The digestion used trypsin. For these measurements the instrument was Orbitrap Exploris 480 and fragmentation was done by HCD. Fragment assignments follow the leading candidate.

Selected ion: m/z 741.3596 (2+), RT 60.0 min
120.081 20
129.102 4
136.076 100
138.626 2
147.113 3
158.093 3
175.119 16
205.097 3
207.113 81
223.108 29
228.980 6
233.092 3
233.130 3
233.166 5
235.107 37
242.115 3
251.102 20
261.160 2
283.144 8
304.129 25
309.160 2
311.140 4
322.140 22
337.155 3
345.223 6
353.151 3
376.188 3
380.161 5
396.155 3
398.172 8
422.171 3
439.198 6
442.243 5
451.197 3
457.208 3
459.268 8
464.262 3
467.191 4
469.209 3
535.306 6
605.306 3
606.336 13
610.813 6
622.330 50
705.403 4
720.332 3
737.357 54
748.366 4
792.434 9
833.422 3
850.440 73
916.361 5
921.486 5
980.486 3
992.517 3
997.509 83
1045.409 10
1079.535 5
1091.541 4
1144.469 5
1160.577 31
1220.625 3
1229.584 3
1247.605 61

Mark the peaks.
Imm-F (120.081), Imm-Y (136.076), y1-NH3 (158.093), y1 (175.119), a2 (207.113), internal-YS-CO (223.108), internal-YS-H2O (233.092), internal-FL-CO (233.166), b2 (235.107), internal-YS (251.102), internal-FL (261.160), internal-YF-CO (283.144), b3-H2O (304.129), internal-YF (311.140), b3 (322.140), y3 (345.223), internal-FLD (376.188), internal-SYF-H2O (380.161), internal-SYF (398.172), y4-NH3 (442.243), y4 (459.268), b4-H2O (467.191), y5-NH3 (605.306), y5 (622.330), y6-NH3 (720.332), y6 (737.357), y7-NH3 (833.422), y7 (850.440), y8-NH3 (980.486), y8 (997.509), y9 (1160.577), y10-H2O (1229.584), y10 (1247.605)

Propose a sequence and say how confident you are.
AYSYFLDYNGLR
Estimated probability: 99%

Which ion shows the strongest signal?
The ion Imm-Y accounts for m/z 136.076: the immonium ion of tyrosine.

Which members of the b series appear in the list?
b2 and b3.